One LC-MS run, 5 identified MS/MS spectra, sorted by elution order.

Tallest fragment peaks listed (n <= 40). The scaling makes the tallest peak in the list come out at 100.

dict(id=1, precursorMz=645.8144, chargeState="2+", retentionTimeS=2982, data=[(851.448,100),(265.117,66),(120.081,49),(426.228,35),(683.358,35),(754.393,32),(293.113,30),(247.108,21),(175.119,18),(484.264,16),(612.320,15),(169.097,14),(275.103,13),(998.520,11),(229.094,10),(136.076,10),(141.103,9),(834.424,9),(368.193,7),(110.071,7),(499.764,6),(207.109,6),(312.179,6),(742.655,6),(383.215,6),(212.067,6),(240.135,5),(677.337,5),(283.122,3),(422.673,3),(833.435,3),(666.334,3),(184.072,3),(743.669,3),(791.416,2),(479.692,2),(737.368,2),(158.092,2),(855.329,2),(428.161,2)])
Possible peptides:
1) EYFPAAQTAHR (99%)
Precursor mass error: -0.8 ppm
Peaks accounted for: 175.119 y1, 312.179 y2, 383.215 y3, 484.264 y4, 612.320 y5, 683.358 y6, 754.393 y7, 851.448 y8, 426.228 y8++, 998.520 y9, 499.764 y9++, 293.113 b2, 158.092 y1-NH3, 666.334 y6-NH3, 737.368 y7-NH3, 833.435 y8-H2O, 834.424 y8-NH3, 275.103 b2-H2O, 265.117 a2, 141.103 internal PA-CO, 169.097 internal PA, 240.135 internal PAA, 368.193 internal PAAQ, 110.071 immonium H, 120.081 immonium F, 136.076 immonium Y

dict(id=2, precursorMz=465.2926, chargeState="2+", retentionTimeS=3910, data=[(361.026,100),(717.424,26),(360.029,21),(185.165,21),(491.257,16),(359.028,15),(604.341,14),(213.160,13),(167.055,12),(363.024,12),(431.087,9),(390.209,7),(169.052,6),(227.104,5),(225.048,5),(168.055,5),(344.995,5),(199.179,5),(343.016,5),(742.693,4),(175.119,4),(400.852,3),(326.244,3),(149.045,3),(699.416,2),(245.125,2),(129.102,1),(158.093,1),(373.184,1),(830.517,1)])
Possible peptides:
1) VILLTGASR (99%)
Precursor mass error: +0.1 ppm
Peaks accounted for: 175.119 y1, 390.209 y4, 491.257 y5, 604.341 y6, 717.424 y7, 830.517 y8, 213.160 b2, 326.244 b3, 158.093 y1-NH3, 245.125 y2-NH3, 373.184 y4-NH3, 699.416 y7-H2O, 185.165 a2

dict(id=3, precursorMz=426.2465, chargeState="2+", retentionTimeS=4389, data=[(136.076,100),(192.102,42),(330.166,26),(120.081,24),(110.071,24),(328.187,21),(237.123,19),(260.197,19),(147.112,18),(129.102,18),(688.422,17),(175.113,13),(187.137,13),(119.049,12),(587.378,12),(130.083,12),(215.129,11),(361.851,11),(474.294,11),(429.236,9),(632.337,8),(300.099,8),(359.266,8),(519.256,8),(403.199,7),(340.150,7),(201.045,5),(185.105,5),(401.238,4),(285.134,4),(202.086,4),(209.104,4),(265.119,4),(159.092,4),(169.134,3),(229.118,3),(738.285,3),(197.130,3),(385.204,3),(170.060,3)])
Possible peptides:
1) YTLDVIK (99%)
Precursor mass error: -1.8 ppm
Peaks accounted for: 147.112 y1, 260.197 y2, 359.266 y3, 474.294 y4, 587.378 y5, 688.422 y6, 265.119 b2, 129.102 y1-H2O, 237.123 a2, 328.187 internal LDV, 330.166 internal TLD, 429.236 internal TLDV, 136.076 immonium Y

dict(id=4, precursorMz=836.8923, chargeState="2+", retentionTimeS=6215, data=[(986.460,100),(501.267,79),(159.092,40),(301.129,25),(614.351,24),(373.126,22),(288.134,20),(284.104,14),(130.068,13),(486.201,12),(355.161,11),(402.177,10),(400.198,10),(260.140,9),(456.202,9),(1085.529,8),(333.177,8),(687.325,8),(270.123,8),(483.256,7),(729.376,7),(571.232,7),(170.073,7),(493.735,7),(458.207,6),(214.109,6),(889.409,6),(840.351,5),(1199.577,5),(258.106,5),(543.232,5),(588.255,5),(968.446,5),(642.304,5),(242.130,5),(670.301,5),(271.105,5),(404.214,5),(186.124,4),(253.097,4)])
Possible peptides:
1) WTWNVPC[Carbamidomethyl]DLPAGEK (99%)
Precursor mass error: -0.9 ppm
Peaks accounted for: 333.177 y3, 404.214 y4, 501.267 y5, 614.351 y6, 729.376 y7, 889.409 y8, 986.460 y9, 493.735 y9++, 1085.529 y10, 1199.577 y11, 288.134 b2, 588.255 b4, 687.325 b5, 483.256 y5-H2O, 968.446 y9-H2O, 270.123 b2-H2O, 456.202 b3-H2O, 571.232 b4-NH3, 670.301 b5-NH3, 260.140 a2, 258.106 internal AGE, 301.129 internal WN, 355.161 internal PAGE, 400.198 internal WNV, 402.177 internal TWN, 486.201 internal PC[Carbamidomethyl]DL, 159.092 immonium W

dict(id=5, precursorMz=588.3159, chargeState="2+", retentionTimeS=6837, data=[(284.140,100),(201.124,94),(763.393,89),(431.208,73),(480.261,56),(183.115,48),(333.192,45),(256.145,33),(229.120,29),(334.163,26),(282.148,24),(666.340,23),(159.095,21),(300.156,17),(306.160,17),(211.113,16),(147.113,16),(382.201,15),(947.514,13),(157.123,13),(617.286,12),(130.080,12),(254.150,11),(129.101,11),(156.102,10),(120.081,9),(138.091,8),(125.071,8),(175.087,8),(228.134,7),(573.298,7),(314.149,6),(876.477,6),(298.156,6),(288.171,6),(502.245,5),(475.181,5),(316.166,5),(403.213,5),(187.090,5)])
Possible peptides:
1) EVALPWFWK (99%)
Precursor mass error: -0.2 ppm
Peaks accounted for: 147.113 y1, 333.192 y2, 480.261 y3, 666.340 y4, 763.393 y5, 382.201 y5++, 876.477 y6, 947.514 y7, 229.120 b2, 300.156 b3, 129.101 y1-H2O, 316.166 y2-NH3, 282.148 b3-H2O, 201.124 a2, 256.145 internal PW-CO, 284.140 internal PW, 431.208 internal PWF, 617.286 internal PWFW, 120.081 immonium F

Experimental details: The sample was prepared from Cercospora armoraciae. Exudate collected after 20 days on PDA; cold acetone precipitation, urea/SDS solubilisation, DTT/iodoacetamide, filter-aided trypsin digestion; nano-LC C18 120 min gradient on Q Exactive, data-dependent HCD MS/MS, label-free. The proteins were cleaved with trypsin. Measured on Orbitrap Fusion Lumos.